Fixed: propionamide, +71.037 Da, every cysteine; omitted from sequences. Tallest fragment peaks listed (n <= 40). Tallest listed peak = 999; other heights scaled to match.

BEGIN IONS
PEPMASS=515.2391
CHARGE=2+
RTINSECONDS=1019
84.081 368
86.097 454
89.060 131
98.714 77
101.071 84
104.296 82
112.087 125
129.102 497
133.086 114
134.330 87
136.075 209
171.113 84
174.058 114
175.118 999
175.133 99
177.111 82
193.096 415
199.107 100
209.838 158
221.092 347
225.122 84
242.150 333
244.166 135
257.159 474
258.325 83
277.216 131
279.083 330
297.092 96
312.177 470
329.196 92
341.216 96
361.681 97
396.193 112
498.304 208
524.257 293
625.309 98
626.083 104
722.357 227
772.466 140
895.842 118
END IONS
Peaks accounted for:
  175.118 y1 +R
  312.177 y2 +H
  524.257 y4 +PD
  625.309 y5 +T
  722.357 y6 +P
  361.681 y6++
  221.092 b2 +GY
  396.193 y7-H2O++
  193.096 a2
  112.087 R-NH3 immonium
  136.075 Y immonium
Top hit: GYSPTPDHR - very strong
Modifications: none; Error: -3.8 ppm; Explained intensity: 41%; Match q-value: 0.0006; Protein match: Latent-transforming growth factor beta-binding protein 1 (Ltbp1, Q8CG19); Position in protein: 1059-1067; Taxon: Mus musculus; Measured neutral mass: 1028.464 Da; Order taken from the database: G1-Y2, P6-D7

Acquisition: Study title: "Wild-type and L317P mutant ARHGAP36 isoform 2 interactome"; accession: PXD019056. The sample under study is from Mus musculus. Proteins were digested with trypsin.